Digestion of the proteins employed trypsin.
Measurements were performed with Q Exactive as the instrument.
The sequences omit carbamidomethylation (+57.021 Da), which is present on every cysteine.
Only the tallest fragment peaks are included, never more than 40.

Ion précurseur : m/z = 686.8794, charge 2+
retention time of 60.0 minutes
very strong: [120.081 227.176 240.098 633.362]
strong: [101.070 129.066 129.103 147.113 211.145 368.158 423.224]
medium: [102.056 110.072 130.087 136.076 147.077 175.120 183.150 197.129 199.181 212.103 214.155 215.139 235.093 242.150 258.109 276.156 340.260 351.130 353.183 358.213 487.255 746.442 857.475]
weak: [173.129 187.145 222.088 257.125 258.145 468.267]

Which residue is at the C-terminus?
It is lysine (K).

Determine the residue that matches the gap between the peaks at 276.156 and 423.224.
Observed difference: 147.068. Matching residue: phenylalanine (F). Residue mass: 147.068.

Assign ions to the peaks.
- 147.113: y1 +K
- 276.156: y2 +E
- 423.224: y3 +F
- 633.362: y5 +PL
- 746.442: y6 +L
- 258.109: b2 +EQ
- 129.103: y1-H2O
- 130.087: y1-NH3
- 258.145: y2-H2O
- 857.475: y7-NH3
- 240.098: b2-H2O
- 368.158: b3-H2O
- 102.056: a1
- 183.150: internal-LP-CO
- 211.145: internal-LP
- 214.155: internal-QI-CO
- 242.150: internal-QI
- 257.125: internal-QQ
- 358.213: internal-PLF
- 487.255: internal-PLFE
- 101.070: Q immonium
- 120.081: F immonium

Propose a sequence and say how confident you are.
EQQIQLPLFEK (0.99)

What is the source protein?
DNA protecting protein DprA (HMPREF9195_01597, A0AA87NLX9, Treponema medium), residues 304 to 314.

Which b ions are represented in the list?
b2.